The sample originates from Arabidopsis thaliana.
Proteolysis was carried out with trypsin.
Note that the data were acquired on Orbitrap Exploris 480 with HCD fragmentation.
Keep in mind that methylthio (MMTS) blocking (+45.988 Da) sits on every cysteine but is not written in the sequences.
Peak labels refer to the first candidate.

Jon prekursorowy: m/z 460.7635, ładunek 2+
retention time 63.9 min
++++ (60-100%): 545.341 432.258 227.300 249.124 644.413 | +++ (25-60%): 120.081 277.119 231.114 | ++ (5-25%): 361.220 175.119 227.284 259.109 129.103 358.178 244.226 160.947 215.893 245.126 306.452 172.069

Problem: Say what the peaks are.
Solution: 545.34 -> y5 | 432.26 -> y4 | 249.12 -> a2 | 644.41 -> y6 | 120.08 -> imm F | 277.12 -> b2 | 361.22 -> y3 | 175.12 -> y1 | 259.11 -> b2-H2O | 358.18 -> b3-H2O

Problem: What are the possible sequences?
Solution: {"EFVIASVR": "99%"}

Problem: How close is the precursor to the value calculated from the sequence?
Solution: Using the theoretical m/z of 460.7636, one obtains an error of -0.3 ppm.

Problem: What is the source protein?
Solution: ER membrane protein complex subunit 10 (At1g65270, A0A654EWV8), residues 152 to 159; number of other genes with the same peptide: 4.

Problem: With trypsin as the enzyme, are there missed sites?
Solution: None.

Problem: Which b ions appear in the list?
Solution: b2.